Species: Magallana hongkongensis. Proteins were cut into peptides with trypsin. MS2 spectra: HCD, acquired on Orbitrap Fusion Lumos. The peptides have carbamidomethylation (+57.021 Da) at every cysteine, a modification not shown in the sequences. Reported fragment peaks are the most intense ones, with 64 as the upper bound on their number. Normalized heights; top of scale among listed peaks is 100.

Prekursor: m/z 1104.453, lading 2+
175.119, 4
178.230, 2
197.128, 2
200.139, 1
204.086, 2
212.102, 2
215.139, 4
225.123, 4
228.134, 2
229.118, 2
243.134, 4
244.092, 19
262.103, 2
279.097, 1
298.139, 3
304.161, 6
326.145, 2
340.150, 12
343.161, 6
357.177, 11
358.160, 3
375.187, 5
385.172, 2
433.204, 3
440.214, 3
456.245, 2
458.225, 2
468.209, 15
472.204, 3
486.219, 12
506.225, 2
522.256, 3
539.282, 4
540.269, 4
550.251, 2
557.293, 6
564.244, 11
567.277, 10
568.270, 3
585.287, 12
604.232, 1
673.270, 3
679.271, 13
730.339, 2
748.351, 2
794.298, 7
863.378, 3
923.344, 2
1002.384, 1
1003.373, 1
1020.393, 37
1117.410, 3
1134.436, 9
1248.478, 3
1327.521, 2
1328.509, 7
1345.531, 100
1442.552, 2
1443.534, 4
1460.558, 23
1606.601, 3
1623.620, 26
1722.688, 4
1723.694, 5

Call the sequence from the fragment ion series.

The uncharged mass of the precursor at m/z 1104.453 (2+) is 2206.891 Da.

y series, C-terminal end first, starting from the mass of water plus a proton (19.018):
y1 175.119: +156.101 = R
y2 304.161: +129.042 = E
y3 433.204: +129.043 = E
y4 564.244: +131.040 = M
y5 679.271: +115.027 = D
y6 794.298: +115.027 = D
y7 923.344: +129.046 = E
y8 1020.393: +97.049 = P
y9 1134.436: +114.043 = N
y10 1248.478: +114.042 = N
y11 1345.531: +97.053 = P
y12 1460.558: +115.027 = D
y13 1623.620: +163.062 = Y
y14 1722.688: +99.068 = V
Beyond the last y ion, up to the whole peptide (MH+): 485.21 = a gap (residues unknown)

b ions: N-terminus first, starting mass one proton (1.007):
b2 243.134: +242.127 = a gap consistent with E + L/I, or K + N
b3 358.160: +115.026 = D
b4 486.219: +128.059 = Q
b5 585.287: +99.068 = V
b6 748.351: +163.064 = Y
b7 863.378: +115.027 = D

The steps fix {242.127}DQVYDPNNPEDDMEER, where a mass stands for residues that they leave open.

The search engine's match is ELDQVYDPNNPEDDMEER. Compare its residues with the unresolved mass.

242.127: EL, 242.127 by calculation
The whole peptide comes to 2206.896 Da, against 2206.891 measured.

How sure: 99%
Explained peaks:
  175.12 y1
  200.14 int(QV-CO)
  212.10 int(PN)
  215.14 a2
  225.12 b2-H2O
  228.13 int(QV)
  229.12 int(LD)
  243.13 b2
  244.09 int(DQ)
  279.10 int(YD)
  304.16 y2
  326.15 int(PNN)
  340.15 b3-H2O
  343.16 int(DQV)
  357.18 int(LDQ)
  358.16 b3
  433.20 y3
  456.25 int(LDQV)
  458.23 a4
  468.21 b4-H2O
  486.22 b4
  506.23 int(DQVY)
  557.29 a5
  564.24 y4
  567.28 b5-H2O
  585.29 b5
  673.27 y11++
  679.27 y5
  730.34 b6-H2O
  748.35 b6
  794.30 y6
  863.38 b7
  923.34 y7
  1002.38 y8-H2O
  1003.37 y8-NH3
  1020.39 y8
  1117.41 y9-NH3
  1134.44 y9
  1248.48 y10
  1327.52 y11-H2O
  1328.51 y11-NH3
  1345.53 y11
  1442.55 y12-H2O
  1443.53 y12-NH3
  1460.56 y12
  1606.60 y13-NH3
  1623.62 y13
  1722.69 y14
  1723.69 y14 isotope